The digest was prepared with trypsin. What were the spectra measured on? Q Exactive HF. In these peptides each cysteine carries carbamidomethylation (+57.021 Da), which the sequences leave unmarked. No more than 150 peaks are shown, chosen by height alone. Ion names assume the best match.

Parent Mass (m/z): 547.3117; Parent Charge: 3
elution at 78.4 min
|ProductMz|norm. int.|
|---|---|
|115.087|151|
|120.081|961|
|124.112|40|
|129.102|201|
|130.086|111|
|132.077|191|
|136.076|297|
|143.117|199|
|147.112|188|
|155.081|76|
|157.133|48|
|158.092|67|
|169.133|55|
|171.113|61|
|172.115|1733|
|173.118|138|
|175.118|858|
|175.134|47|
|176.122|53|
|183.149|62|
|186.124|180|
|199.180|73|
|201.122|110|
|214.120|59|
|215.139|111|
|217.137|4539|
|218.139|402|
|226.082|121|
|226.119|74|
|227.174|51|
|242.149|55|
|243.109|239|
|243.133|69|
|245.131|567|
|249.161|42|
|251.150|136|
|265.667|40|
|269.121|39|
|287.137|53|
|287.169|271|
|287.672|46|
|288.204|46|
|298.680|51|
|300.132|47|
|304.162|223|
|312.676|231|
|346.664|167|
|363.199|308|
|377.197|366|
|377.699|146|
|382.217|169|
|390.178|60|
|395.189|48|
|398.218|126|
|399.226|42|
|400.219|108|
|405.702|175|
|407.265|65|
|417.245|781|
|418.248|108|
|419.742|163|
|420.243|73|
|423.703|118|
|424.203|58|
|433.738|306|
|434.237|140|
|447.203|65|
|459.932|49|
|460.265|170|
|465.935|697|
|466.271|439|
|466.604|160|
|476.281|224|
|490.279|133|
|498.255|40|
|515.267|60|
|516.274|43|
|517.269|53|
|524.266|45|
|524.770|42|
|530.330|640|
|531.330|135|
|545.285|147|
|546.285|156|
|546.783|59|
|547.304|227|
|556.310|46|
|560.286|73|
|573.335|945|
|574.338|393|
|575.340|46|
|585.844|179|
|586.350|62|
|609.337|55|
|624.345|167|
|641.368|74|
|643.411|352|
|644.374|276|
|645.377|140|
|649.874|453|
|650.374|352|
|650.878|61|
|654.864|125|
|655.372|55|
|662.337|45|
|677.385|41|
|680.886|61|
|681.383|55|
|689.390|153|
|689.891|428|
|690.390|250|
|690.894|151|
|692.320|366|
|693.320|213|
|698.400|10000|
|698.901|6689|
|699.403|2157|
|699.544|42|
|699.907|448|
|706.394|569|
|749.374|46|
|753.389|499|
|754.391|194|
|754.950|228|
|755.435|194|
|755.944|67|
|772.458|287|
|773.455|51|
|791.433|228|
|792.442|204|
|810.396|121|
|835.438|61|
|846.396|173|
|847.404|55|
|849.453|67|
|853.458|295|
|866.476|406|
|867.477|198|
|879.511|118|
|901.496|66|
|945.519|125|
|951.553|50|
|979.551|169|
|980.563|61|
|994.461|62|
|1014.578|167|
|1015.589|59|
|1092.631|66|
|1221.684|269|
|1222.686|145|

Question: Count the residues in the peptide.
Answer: The peptide has 13 residues.

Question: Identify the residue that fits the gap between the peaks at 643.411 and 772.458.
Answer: Taking the difference yields 129.047, in agreement with glutamate (E), residue mass 129.043.

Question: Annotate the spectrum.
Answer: 175.12 = y1 +R, 304.16 = y2 +E, 417.25 = y3 +L, 530.33 = y4 +I, 265.67 = y4^2, 643.41 = y5 +L, 772.46 = y6 +E, 901.50 = y7 +E, 1014.58 = y8 +L, 585.84 = y9^2 +R, 649.87 = y10^2 +Q, 698.40 = y11^2 +P, 465.94 = y11^3, 754.95 = y12^2 +I, 245.13 = b2 +MI, 158.09 = y1-17, 287.14 = y2-17, 400.22 = y3-17, 755.44 = y6-17, 641.37 = y10-17^2, 689.39 = y11-18^2, 689.89 = y11-17^2, 217.14 = a2, 199.18 = int. LI-28, 215.14 = int. LE-28, 226.12 = int. PQ, 227.17 = int. LI, 243.13 = int. LE, 382.22 = int. PQR, 624.35 = int. PQRLE, 753.39 = int. PQRLEE, 176.12 = y1 isotope, 218.14 = a2 isotope, 418.25 = y3 isotope, 466.27 = y11^3 isotope, 466.60 = y11^3 2nd isotope, 531.33 = y4 isotope, 586.35 = y9^2 isotope, 650.37 = y10^2 isotope, 650.88 = y10^2 2nd isotope, 690.39 = y11-17^2 isotope, 690.89 = y11-17^2 2nd isotope, 698.90 = y11^2 isotope, 699.40 = y11^2 2nd isotope, 699.91 = y11^2 3rd isotope, 754.39 = int. PQRLEE isotope, 773.46 = y6 isotope, 1015.59 = y8 isotope

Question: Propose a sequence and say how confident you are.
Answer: MIPQRLEELILER
Estimated confidence: 0.99